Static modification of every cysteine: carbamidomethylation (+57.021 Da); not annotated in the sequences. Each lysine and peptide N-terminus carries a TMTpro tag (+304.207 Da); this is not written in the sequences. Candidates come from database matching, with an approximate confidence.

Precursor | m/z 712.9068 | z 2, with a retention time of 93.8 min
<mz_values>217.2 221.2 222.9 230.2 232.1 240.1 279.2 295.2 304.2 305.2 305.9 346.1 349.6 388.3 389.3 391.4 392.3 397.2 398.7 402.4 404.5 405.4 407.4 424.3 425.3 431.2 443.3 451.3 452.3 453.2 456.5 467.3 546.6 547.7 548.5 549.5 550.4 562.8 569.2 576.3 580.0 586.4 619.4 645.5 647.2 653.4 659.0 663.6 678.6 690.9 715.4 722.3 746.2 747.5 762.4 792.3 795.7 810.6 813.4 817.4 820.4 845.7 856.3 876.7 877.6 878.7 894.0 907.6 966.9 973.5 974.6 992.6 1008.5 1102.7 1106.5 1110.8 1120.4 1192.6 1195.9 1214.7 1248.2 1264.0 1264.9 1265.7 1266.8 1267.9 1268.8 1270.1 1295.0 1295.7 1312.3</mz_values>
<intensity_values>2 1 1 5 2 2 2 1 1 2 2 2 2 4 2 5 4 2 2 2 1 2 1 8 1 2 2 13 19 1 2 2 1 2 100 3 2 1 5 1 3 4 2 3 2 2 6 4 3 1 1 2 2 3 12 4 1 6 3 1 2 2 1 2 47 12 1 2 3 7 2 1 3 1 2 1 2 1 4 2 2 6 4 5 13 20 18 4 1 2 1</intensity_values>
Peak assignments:
- 451.3: y(1) +K
- 645.5: y(3) +PP
- 877.6: y(5) +TM
- 762.4: b(4)-18
- 405.4: a(1)
- 548.5: y(2) or b(2)
- 878.7: y(5) iso1
What it could be:
1. QDTMPPK, 0.70
2. anything else, 0.30
Precursor neutral mass: 1423.799 Da

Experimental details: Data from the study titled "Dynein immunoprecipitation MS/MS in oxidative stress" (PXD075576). The sample was prepared from Homo sapiens. The study examines how oxidative stress triggers dynein-driven perinuclear clustering of organelles and whether this changes dynein's protein interactions. Dynein was immunoprecipitated from human cells under oxidative stress and control conditions, and co-precipitated proteins were quantified by TMT multiplexing. The proteins were cleaved with trypsin. The peptide ions were fragmented by HCD; the mass spectrometer was Orbitrap Eclipse. Fragments were measured at unit resolution, so match them within 0.5 m/z.